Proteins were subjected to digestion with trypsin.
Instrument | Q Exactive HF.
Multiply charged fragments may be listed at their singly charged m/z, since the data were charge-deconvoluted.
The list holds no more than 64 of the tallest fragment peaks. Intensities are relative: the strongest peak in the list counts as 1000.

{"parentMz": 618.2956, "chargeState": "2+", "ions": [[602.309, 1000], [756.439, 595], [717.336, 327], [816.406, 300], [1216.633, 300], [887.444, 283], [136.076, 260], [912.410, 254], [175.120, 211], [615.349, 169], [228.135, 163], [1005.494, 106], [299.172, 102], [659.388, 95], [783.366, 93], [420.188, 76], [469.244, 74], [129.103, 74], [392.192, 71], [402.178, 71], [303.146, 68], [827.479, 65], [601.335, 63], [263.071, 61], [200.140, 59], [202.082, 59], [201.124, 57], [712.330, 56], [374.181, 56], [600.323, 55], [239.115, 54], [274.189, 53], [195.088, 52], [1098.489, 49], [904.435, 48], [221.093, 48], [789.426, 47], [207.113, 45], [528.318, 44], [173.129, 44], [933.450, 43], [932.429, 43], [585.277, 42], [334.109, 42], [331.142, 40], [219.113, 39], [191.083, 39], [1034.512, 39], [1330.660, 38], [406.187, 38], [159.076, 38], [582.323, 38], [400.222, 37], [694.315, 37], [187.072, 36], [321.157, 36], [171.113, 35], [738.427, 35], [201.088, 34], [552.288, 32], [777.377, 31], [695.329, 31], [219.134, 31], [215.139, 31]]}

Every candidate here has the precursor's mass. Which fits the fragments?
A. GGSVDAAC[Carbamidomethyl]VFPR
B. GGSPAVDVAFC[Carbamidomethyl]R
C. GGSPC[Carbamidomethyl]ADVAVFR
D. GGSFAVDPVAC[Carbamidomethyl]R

Choose D, GGSFAVDPVAC[Carbamidomethyl]R.

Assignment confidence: 0.99
Fragment assignments: 175.120 y1+, 406.187 y3+, 602.309 y5+, 717.336 y6+, 816.406 y7+, 887.444 y8+, 1034.512 y9+, 202.082 b3+, 420.188 b5+, 585.277 y5-NH3+, 331.142 b4-H2O+, 402.178 b5-H2O+, 392.192 a5+